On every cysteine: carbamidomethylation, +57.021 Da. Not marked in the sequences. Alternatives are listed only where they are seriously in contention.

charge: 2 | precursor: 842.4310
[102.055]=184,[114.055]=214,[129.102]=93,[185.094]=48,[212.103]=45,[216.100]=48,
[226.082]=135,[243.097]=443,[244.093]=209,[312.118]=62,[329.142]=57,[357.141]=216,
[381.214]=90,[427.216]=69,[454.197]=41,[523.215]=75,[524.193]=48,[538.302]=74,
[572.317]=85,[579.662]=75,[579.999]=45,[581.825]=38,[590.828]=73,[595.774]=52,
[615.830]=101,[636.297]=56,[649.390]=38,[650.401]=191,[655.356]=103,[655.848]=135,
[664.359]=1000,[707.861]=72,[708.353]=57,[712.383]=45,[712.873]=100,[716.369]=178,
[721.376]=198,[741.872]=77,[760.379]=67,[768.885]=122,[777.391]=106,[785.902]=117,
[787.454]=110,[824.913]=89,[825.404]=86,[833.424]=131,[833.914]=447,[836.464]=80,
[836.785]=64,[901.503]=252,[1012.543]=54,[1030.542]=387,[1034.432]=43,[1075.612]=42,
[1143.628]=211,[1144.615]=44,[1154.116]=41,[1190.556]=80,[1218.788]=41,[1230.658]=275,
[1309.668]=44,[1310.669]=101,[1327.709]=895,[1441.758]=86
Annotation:
102.055: imm E
114.055: b1
185.094: int. PS
212.103: int. NP
216.100: int. EN-CO
226.082: int. EN-H2O
243.097: b2
244.093: int. EN
329.142: a3
357.141: b3
381.214: y3
427.216: int. PSLE
454.197: b4
523.215: b5-H2O
524.193: b5-NH3
572.317: y9++
595.774: b10++
615.830: y10++
636.297: b6-H2O
650.401: y5
655.356: y11-H2O++
655.848: y11-NH3++
664.359: y11++
707.861: b12-NH3++
712.383: y12-H2O++
712.873: y12-NH3++
716.369: b12++
721.376: y12++
777.391: y13-NH3++
785.902: y13++
787.454: y6
833.424: precursor-H2O++
833.914: precursor-NH3++
901.503: y7
1012.543: y8-H2O
1030.542: y8
1143.628: y9
1190.556: b10
1230.658: y10
1327.709: y11
1441.758: y12
Best hit: (ac)-AENPSLENHRIKSF (prob. 90%)
Modified residues: acetylation on the N-terminus | Elemental formula: C73H114N22O24 | Precursor error: +5.8 ppm | Protein: Importin subunit alpha-4 (KPNA3, O00505) | Precursor neutral mass: 1682.847 Da | Residues whose order the peaks leave open: S13-F14

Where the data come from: Sample from Homo sapiens. The spectra were recorded with HCD fragmentation.